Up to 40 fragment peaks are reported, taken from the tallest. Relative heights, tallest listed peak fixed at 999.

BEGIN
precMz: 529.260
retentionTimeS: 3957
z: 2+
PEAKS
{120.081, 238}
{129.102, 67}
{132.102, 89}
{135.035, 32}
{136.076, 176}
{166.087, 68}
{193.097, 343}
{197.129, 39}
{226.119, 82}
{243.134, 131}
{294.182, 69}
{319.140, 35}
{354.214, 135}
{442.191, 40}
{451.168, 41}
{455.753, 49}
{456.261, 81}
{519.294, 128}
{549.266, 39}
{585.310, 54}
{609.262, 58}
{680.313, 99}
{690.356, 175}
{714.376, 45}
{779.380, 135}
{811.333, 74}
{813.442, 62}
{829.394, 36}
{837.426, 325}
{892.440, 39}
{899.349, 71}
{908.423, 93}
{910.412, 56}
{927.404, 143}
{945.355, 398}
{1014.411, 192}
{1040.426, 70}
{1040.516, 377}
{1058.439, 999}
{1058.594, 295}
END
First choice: GYFGNPQKF, 0.99
Mods: none
Theoretical neutral mass: 1056.5029 Da
Matched intensity: 31%
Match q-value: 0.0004
Species: Homo sapiens
Order not fixed by the main ion series: G1-Y2, G4-N5, P6-Q7
Marked peaks: 120.081 (Imm-F); 136.076 (Imm-Y); 166.087 (y1); 193.097 (a2); 294.182 (y2); 319.140 (internal-FGN); 354.214 (internal-PQK); 519.294 (y4); 690.356 (y6); 837.426 (y7); 892.440 (b8)

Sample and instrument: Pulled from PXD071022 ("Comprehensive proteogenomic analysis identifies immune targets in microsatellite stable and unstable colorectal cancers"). Sample from Homo sapiens. Experimental condition: material: primary tumor tissue (large intestine); clinical group: colorectal adenocarcinoma; extract: HLA class I peptides (W6/32 immunoprecipitation). The experiment did not involve protease digestion of the sample. Mass spectrometer used: Orbitrap Ascend.